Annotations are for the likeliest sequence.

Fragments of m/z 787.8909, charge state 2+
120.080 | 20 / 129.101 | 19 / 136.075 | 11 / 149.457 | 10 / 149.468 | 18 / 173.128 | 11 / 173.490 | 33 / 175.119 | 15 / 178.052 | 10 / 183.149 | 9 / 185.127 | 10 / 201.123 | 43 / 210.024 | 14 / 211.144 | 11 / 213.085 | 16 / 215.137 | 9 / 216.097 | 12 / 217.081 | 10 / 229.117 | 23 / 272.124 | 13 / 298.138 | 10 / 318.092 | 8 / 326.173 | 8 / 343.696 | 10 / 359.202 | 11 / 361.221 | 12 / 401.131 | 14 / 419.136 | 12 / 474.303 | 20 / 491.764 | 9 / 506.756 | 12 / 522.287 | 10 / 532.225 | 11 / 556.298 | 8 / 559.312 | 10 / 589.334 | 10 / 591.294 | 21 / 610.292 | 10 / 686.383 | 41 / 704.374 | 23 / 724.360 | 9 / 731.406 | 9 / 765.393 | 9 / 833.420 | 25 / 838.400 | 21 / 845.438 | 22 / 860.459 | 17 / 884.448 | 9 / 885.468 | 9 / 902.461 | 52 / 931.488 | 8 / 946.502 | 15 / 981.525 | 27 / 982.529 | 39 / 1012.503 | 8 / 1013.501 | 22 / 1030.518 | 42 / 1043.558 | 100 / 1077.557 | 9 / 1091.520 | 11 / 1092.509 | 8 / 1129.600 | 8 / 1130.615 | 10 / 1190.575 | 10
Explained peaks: y(1) (175.119) | y(3) (359.202) | y(5) (591.294) | y(6) (704.374) | y(7) (833.420) | y(8) (946.502) | y(9) (1043.558) | y(9)++ (522.287) | b(2) (201.123) | b(5) (532.225) | b(3)-H2O (298.138) | b(7)-H2O (724.360) | a(2) (173.128) | SDD internal (318.092)
Proposed peptide: ISDDTPLEIMTSPR (confident)
Modifications: none
Molecular formula: C66H111N17O25S
Precursor mass error: +0.9 ppm
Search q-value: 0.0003
From protein: BCAS3 microtubule associated cell migration factor (Bcas3, Q8CCN5)
Observed mass: 1573.767 Da
Order not shown by the fragments: I1-S2, D3-T5, M10-T11, S12-P13

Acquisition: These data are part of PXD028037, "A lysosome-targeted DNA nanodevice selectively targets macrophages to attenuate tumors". Origin (species): Mus musculus. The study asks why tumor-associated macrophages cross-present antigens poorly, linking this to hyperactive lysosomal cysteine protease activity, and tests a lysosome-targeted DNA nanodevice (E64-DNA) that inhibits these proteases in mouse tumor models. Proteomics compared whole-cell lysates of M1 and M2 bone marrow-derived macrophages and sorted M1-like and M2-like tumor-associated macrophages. The peptides result from digestion with trypsin. Instrument: Orbitrap Fusion Lumos (fragmentation by HCD).